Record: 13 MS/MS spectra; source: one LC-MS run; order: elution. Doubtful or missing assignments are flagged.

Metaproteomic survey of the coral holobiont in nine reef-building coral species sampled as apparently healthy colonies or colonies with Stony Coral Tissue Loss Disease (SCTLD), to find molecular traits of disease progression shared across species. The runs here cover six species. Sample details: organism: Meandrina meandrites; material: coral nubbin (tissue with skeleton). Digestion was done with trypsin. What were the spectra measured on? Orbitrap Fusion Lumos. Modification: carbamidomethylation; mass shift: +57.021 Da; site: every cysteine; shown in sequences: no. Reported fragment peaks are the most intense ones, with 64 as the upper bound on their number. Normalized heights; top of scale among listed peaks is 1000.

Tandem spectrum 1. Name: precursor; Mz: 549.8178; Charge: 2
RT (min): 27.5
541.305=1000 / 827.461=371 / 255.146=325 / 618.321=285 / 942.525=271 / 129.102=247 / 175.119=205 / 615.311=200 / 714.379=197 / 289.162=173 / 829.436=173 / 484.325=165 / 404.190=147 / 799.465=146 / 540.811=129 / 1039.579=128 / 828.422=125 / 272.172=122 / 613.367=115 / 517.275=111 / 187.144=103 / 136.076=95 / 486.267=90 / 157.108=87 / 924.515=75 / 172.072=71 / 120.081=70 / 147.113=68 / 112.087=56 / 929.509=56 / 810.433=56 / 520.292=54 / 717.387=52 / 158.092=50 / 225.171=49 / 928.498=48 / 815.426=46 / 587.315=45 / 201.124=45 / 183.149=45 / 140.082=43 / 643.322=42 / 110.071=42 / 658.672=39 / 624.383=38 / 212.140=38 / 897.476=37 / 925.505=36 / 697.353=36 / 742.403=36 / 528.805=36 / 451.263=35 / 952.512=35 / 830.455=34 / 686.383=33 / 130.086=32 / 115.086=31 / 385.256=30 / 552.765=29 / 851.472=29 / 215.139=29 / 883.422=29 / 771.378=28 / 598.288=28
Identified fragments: 175.119 = y1 +R, 272.172 = y2 +P, 385.256 = y3 +I, 484.325 = y4 +V, 613.367 = y5 +E, 942.525 = y8 +VSE[Methyl], 486.267 = b4, 615.311 = b5 +E, 714.379 = b6 +V, 827.461 = b7 +I, 924.515 = b8 +P, 157.108 = y1-H2O, 158.092 = y1-NH3, 255.146 = y2-NH3, 925.505 = y8-NH3, 598.288 = b5-NH3, 697.353 = b6-NH3, 810.433 = b7-NH3, 587.315 = a5, 686.383 = a6, 799.465 = a7, 540.811 = parent-H2O 2+, 541.305 = parent-NH3 2+, 112.087 = imm R-NH3
Proposed peptide: RVSE[Methyl]EVIPR (long shot, 25%)
Observed mass: 1097.621 Da

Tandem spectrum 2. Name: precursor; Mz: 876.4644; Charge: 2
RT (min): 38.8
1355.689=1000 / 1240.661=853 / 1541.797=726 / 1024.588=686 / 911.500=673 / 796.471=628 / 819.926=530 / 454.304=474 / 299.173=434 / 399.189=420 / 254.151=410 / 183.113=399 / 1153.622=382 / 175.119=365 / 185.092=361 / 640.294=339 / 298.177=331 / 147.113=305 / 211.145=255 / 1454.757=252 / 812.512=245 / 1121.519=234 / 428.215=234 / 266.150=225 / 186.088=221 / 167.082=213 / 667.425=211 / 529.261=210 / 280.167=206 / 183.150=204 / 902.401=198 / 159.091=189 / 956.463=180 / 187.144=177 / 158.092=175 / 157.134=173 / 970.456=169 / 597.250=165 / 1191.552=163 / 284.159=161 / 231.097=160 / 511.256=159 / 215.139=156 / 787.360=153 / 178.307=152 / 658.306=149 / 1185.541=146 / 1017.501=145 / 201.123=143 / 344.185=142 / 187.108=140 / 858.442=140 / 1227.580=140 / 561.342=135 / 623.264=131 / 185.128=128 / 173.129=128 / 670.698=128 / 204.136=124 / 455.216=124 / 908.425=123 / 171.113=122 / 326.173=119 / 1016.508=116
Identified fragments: no assignments
Proposed peptide: no confident match
Observed mass: 1750.914 Da

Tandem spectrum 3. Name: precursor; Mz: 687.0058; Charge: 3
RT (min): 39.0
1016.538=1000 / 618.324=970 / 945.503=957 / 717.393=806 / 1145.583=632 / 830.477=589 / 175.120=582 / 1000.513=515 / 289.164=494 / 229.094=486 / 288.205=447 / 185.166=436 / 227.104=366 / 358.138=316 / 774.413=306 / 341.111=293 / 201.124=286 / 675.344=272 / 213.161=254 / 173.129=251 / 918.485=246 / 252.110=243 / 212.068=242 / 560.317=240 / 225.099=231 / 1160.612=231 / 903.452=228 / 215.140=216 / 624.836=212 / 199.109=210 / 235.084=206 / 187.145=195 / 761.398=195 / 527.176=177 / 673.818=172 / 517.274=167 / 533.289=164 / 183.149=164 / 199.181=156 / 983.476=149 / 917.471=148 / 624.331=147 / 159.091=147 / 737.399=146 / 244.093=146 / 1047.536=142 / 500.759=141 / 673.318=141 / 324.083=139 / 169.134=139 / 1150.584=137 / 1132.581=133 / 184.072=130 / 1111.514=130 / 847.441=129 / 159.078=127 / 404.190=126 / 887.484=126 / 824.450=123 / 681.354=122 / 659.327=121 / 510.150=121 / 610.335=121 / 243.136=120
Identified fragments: 175.120 = y1 +R, 289.164 = y2 +N, 533.289 = y4 +ML, 761.398 = y6 +LD, 1132.581 = y9 +NEK, 252.110 = b2 +NH, 235.084 = b2-NH3
Proposed peptide: NHYATPEINEKLDMLNR with an M+1 precursor (likely, 65%)
Observed mass: 2057.996 Da (M+1 peak)

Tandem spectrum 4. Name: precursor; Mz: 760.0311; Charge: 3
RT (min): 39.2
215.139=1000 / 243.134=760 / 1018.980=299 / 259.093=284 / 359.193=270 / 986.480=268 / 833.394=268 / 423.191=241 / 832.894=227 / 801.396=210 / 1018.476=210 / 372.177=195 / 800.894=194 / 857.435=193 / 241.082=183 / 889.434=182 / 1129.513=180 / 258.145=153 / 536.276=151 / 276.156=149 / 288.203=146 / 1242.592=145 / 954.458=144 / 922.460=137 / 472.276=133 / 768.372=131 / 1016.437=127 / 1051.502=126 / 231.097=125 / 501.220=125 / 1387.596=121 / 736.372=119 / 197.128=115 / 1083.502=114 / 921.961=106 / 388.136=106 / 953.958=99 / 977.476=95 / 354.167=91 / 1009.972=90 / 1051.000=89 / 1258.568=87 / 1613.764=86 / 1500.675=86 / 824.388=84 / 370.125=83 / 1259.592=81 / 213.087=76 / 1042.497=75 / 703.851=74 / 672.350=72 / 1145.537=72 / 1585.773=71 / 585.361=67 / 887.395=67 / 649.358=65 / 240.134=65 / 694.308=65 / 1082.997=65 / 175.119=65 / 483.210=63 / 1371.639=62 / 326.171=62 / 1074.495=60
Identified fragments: 276.156 = y2 +EK, 423.191 = y3 +M[Oxidation], 536.276 = y4 +L, 649.358 = y5 +L, 703.851 = y11 2+, 768.372 = y12 2+ +E, 832.894 = y13 2+ +E, 889.434 = y14 2+ +L, 953.958 = y15 2+ +E, 1018.476 = y16 2+ +E, 1082.997 = y17 2+ +E, 243.134 = b2 +LE, 372.177 = b3 +E, 501.220 = b4 +E, 1258.568 = b10, 1500.675 = b12 +QN, 258.145 = y2-H2O, 359.193 = y3-CH4SO, 472.276 = y4-CH4SO, 585.361 = y5-CH4SO, 736.372 = y12-CH4SO 2+, 800.894 = y13-CH4SO 2+, 824.388 = y13-NH3 2+, 857.435 = y14-CH4SO 2+, 921.961 = y15-CH4SO 2+, 986.480 = y16-CH4SO 2+, 1009.972 = y16-NH3 2+, 1051.000 = y17-CH4SO 2+, 1074.495 = y17-NH3 2+, 354.167 = b3-H2O, 483.210 = b4-H2O, 215.139 = a2, 231.097 = int. EE-CO, 241.082 = int. EE-H2O, 259.093 = int. EE, 370.125 = int. EEE-H2O, 388.136 = int. EEE, 801.396 = y13-CH4SO 2+ isotope, 833.394 = y13 2+ isotope, 922.460 = y15-CH4SO 2+ isotope, 954.458 = y15 2+ isotope, 1018.980 = y16 2+ isotope, 1051.502 = y17-CH4SO 2+ isotope, 1083.502 = y17 2+ isotope
Proposed peptide: LEEELEEERTQNELLM[Oxidation]EK (near certain, 99%)
Monoisotopic mass: 2277.0682 Da | Observed mass: 2277.071 Da

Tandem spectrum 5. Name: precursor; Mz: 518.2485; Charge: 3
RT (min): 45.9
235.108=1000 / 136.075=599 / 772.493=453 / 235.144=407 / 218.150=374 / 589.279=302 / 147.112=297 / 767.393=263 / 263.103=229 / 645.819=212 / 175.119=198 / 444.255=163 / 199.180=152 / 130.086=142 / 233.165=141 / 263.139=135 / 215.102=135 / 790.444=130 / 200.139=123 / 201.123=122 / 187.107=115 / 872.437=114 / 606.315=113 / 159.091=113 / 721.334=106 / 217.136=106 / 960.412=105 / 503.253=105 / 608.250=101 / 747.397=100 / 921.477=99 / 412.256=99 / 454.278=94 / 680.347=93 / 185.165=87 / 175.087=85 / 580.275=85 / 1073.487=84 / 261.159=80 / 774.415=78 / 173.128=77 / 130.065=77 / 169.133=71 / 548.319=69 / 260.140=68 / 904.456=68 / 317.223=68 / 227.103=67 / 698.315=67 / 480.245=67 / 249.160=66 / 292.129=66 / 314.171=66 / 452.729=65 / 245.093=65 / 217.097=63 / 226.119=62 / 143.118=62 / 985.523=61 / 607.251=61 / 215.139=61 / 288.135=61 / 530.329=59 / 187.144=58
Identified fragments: 147.112 = y1 +K, 218.150 = y2 +A, 480.245 = y4 +FD, 767.393 = y7 +SSI, 904.456 = y8 +H, 452.729 = y8 2+, 503.253 = y9 2+ +T, 589.279 = y11 2+ +GD, 645.819 = y12 2+ +I, 263.103 = b2 +DF, 960.412 = b9, 1073.487 = b10 +I, 130.086 = y1-NH3, 200.139 = y2-H2O, 201.123 = y2-NH3, 580.275 = y11-H2O 2+, 245.093 = b2-H2O, 235.108 = a2
Proposed peptide: DFIGDTHSSIFDAK (near certain, 99%)
Monoisotopic mass: 1551.7205 Da | Observed mass: 1551.724 Da

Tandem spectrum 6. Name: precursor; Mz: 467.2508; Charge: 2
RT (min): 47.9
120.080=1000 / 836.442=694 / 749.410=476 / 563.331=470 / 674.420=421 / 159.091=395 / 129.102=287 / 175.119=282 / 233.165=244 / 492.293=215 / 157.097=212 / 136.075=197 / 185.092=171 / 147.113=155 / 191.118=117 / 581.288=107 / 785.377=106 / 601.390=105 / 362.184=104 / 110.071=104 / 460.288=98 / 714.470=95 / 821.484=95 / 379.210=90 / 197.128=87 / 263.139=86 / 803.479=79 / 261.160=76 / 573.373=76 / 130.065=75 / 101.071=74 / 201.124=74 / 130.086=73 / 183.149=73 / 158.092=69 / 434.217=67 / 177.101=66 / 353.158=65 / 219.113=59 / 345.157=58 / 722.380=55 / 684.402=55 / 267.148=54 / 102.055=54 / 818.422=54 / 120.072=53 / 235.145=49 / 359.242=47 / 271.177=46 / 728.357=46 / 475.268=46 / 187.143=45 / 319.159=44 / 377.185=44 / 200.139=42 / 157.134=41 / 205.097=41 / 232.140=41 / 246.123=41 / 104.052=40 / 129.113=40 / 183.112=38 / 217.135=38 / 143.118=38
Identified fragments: 175.119 = y1 +R, 232.140 = y2 +G, 379.210 = y3 +F, 492.293 = y4 +L, 563.331 = y5 +A, 749.410 = y6 +W, 836.442 = y7 +S, 185.092 = b2 +PS, 158.092 = y1-NH3, 362.184 = y3-NH3, 475.268 = y4-NH3, 353.158 = b3-H2O, 157.097 = a2, 177.101 = int. FG-CO, 205.097 = int. FG, 233.165 = int. LF-CO, 261.160 = int. LF, 345.157 = int. SWA, 120.080 = imm F, 129.113 = imm R, 159.091 = imm W
Proposed peptide: PSWALFGR (near certain, 99%)
Monoisotopic mass: 932.4868 Da | Observed mass: 932.487 Da

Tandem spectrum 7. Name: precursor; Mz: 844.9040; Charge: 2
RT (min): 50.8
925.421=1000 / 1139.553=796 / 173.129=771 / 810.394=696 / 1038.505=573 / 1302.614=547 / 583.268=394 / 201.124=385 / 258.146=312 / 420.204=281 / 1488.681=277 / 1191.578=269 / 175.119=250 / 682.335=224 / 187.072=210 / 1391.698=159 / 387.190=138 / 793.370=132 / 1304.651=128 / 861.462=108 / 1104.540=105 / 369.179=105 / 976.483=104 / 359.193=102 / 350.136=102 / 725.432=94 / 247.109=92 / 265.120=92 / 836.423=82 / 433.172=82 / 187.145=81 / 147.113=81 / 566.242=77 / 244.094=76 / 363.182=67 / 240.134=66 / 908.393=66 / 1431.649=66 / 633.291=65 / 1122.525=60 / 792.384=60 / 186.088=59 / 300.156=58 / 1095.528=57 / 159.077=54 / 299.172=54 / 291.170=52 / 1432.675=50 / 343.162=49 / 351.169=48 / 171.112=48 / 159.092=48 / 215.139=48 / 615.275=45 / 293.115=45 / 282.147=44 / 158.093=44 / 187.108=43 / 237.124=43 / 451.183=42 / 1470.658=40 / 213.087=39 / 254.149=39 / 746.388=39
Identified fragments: no assignments
Proposed peptide: no reliable match
Observed mass: 1687.793 Da

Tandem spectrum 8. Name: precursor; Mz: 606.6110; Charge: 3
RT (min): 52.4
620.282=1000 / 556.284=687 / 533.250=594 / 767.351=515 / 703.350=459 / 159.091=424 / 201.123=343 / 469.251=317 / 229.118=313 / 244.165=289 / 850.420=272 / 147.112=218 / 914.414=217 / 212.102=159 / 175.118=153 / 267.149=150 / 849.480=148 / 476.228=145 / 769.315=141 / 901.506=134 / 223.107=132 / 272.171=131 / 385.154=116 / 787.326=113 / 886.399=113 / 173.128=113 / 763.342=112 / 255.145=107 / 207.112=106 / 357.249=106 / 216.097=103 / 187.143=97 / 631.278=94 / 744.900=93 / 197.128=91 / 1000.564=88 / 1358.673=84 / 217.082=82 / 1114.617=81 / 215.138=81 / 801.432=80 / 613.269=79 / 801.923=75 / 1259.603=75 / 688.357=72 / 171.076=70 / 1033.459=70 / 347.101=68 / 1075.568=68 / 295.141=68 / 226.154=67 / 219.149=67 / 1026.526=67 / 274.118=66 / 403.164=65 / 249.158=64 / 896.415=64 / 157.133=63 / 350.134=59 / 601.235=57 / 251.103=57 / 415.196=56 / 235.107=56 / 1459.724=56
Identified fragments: no assignments
Proposed peptide: unassigned
Observed mass: 1816.811 Da

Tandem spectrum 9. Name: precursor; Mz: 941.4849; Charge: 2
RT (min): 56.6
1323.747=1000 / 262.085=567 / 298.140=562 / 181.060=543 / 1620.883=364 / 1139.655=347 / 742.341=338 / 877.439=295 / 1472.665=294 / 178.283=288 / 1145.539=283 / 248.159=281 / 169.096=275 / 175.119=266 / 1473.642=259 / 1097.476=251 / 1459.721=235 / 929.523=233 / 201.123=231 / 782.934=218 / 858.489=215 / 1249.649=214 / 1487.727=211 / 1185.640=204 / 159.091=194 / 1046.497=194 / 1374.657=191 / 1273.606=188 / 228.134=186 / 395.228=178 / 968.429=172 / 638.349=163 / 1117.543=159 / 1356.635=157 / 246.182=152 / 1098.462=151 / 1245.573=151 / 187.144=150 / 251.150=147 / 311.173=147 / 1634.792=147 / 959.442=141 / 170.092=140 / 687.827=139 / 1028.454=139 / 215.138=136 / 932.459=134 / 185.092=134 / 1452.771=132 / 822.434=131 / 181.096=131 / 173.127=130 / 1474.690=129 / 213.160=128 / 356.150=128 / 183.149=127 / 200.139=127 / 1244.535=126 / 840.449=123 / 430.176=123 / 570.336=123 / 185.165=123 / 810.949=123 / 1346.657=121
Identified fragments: 248.159 = y2 +TK, 395.228 = y3 +F, 782.934 = y14 2+, 840.449 = y15 2+ +D, 959.442 = b9, 1145.539 = b11 +SV, 1273.606 = b12 +Q, 1374.657 = b13 +T, 687.827 = b13 2+, 1487.727 = b14 +L, 1634.792 = b15 +F, 1028.454 = b10-H2O, 1356.635 = b13-H2O, 1117.543 = a11, 1346.657 = a13
Proposed peptide: SDDLGRDLSSVQTLFTK (very likely, 85%)
Monoisotopic mass: 1880.9480 Da | Observed mass: 1880.955 Da

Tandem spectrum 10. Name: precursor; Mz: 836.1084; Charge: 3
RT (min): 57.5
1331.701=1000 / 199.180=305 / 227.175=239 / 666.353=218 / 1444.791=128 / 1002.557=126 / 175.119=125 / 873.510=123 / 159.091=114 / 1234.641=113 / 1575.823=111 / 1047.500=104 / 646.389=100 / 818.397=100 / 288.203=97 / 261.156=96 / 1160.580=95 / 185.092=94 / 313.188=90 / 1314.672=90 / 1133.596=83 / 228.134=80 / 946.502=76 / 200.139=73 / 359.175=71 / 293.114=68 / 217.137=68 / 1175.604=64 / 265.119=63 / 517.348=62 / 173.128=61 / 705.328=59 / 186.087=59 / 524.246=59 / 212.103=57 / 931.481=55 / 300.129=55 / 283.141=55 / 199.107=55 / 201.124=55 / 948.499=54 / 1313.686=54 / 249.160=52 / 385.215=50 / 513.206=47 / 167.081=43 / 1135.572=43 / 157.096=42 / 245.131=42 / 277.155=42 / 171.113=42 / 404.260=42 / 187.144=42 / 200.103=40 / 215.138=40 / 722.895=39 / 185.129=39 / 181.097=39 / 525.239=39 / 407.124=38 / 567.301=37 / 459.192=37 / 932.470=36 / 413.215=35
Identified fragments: 175.119 = y1 +R, 404.260 = y3 +TK, 646.389 = y5 +E[Methyl]V, 873.510 = y7 +NL, 1002.557 = y8 +E, 1133.596 = y9 +M, 567.301 = y9 2+, 1234.641 = y10 +T, 1331.701 = y11 +P, 666.353 = y11 2+, 1444.791 = y12 +I, 722.895 = y12 2+, 1575.823 = y13 +M, 227.175 = b2 +IL, 818.397 = b7, 931.481 = b8 +I, 1175.604 = b10 +MI, 1313.686 = y11-H2O, 1314.672 = y11-NH3, 199.180 = a2, 171.113 = int. PT-CO, 173.128 = int. VT-CO, 181.097 = int. PT-H2O, 186.087 = int. GQ, 199.107 = int. PT, 200.139 = int. NI-CO, 201.124 = int. VT, 217.137 = int. IM-CO, 228.134 = int. NI, 245.131 = int. IM, 249.160 = int. LY-CO, 265.119 = int. YE-CO, 277.155 = int. LY, 293.114 = int. YE, 300.129 = int. GQN, 359.175 = int. NIM, 413.215 = int. GQNI, 459.192 = int. PTME
Proposed peptide: ILYEGQNIMIPTMENLE[Methyl]VTKR (likely, 65%); or ILYEGQNIMIPTMENLEVTK[Methyl]R (long shot, 15%)
Observed mass: 2505.303 Da

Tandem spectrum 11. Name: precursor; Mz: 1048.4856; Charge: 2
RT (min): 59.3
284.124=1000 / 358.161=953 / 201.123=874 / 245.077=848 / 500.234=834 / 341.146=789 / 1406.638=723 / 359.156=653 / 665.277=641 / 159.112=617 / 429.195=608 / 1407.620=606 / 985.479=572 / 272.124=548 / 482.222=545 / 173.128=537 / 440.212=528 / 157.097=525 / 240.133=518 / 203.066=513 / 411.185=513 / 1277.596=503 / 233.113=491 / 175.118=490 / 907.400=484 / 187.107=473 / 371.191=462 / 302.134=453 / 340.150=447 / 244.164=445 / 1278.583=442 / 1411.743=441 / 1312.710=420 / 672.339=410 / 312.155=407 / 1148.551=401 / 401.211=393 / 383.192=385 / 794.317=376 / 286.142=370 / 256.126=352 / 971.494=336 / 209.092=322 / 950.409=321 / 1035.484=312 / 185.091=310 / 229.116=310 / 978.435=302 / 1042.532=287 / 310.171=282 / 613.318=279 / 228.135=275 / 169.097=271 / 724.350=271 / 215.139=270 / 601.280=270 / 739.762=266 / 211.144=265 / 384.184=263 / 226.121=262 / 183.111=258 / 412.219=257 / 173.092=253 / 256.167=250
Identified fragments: 233.113 = y2 +VD, 245.077 = b2 +ED, 358.161 = b3 +L, 429.195 = b4 +A, 500.234 = b5 +A, 613.318 = b6 +L, 985.479 = b9 +EKD, 1148.551 = b10 +Y, 1277.596 = b11 +E, 1406.638 = b12 +E, 302.134 = y3-H2O, 340.150 = b3-H2O, 411.185 = b4-H2O, 482.222 = b5-H2O, 724.350 = b7-H2O, 256.167 = int. LAA, 272.124 = int. GVD, 286.142 = int. EVG, 359.156 = int. GVDS, 371.191 = int. DLAA
Proposed peptide: EDLAALEKDYEEVGVDSVD (near certain, 99%)
Monoisotopic mass: 2094.9481 Da | Observed mass: 2094.957 Da

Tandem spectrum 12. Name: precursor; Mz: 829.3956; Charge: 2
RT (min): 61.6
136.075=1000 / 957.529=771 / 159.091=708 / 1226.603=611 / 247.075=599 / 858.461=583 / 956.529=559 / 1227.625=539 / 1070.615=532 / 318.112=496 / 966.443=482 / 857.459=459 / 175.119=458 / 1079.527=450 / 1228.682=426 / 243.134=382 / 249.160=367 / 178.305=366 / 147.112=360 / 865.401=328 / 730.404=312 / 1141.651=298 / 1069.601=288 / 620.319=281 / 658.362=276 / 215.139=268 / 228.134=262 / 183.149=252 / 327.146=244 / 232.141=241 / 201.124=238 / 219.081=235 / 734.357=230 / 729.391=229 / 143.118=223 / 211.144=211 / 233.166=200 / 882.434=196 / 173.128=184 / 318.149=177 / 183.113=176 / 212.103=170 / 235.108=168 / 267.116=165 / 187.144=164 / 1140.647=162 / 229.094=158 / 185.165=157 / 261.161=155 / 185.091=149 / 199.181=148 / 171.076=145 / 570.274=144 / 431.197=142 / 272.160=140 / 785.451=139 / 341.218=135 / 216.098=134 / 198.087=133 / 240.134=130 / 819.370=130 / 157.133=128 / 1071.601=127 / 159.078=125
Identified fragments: 175.119 = y1 +R, 232.141 = y2 +G, 620.319 = y6, 734.357 = y7 +N, 865.401 = y8 +M, 966.443 = y9 +T, 1079.527 = y10 +I, 1226.603 = y11 +F, 247.075 = b2 +DM, 318.112 = b3 +A, 431.197 = b4 +I, 219.081 = a2, 136.075 = imm Y
Proposed peptide: DMAIFITMNPGYAGR with an M+1 precursor (near certain, 99%)
Monoisotopic mass: 1655.7800 Da | Observed mass: 1656.777 Da (M+1 peak)

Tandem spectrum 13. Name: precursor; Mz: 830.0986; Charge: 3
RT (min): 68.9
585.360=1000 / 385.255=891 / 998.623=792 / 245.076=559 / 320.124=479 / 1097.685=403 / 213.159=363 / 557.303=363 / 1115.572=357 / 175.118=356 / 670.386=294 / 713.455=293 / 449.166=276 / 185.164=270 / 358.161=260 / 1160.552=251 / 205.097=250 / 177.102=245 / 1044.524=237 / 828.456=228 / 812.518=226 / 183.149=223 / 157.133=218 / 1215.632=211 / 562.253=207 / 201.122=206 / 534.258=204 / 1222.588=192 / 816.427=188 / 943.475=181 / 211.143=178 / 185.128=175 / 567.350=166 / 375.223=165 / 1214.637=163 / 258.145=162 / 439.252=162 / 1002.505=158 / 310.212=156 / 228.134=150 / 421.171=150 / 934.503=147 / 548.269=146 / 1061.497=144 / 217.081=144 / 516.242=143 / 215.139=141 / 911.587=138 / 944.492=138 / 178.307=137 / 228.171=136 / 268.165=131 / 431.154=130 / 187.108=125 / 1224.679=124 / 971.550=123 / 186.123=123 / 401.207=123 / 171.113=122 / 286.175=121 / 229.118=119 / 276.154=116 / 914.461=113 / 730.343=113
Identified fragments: 175.118 = y1 +R, 385.255 = y3 +PI, 557.303 = y5 +GD, 670.386 = y6 +I, 828.456 = y8 +SA, 943.475 = y9 +N[Deamidated], 1044.524 = y10 +T, 1115.572 = y11 +A, 1214.637 = y12 +V, 185.128 = b2 +AI, 286.175 = b3 +T, 401.207 = b4 +D, 548.269 = b5 +F, 1061.497 = b11, 1160.552 = b12 +V, 268.165 = b3-H2O, 157.133 = a2, 1215.632 = y12 isotope
Proposed peptide: AITDFIDGGGNVLVATN[Deamidated]SAIGDPIR with an M+1 precursor (very likely, 90%)
Monoisotopic mass: 2486.2653 Da | Observed mass: 2487.274 Da (M+1 peak)